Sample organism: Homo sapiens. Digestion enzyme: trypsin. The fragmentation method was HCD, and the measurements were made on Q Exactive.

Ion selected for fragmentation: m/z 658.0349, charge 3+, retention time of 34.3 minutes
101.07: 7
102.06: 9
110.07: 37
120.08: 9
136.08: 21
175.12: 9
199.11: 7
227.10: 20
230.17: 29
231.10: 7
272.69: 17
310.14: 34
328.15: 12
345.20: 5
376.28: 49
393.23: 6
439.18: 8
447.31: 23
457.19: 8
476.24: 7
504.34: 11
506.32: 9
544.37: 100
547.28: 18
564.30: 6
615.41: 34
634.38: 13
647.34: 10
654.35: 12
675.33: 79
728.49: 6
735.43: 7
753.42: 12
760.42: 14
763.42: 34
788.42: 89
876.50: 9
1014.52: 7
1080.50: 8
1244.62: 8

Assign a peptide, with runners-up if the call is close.
1) (+229.16)-DMAQLPETEIAPAK(+229.16) 0.99

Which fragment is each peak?
544.37 [y3] | 788.42 [b5] | 675.33 [b4] | 376.28 [y1] | 615.41 [y4] | 310.14 [int. PET-H2O] | 230.17 [intact tag] | 447.31 [y2] | 227.10 [int. PE] | 547.28 [b3] | 272.69 [y3(2+)] | 760.42 [a5] | 328.15 [int. PET] | 647.34 [a4] | 102.06 [imm E] | 457.19 [int. PETE] | 1244.62 [b9] | 199.11 [int. PE-CO] | 231.10 [int. ET] | 101.07 [imm Q] | 1014.52 [b7] | 476.24 [b2] | 728.49 [y5] | 345.20 [b1]

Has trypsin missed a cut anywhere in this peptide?
There are none.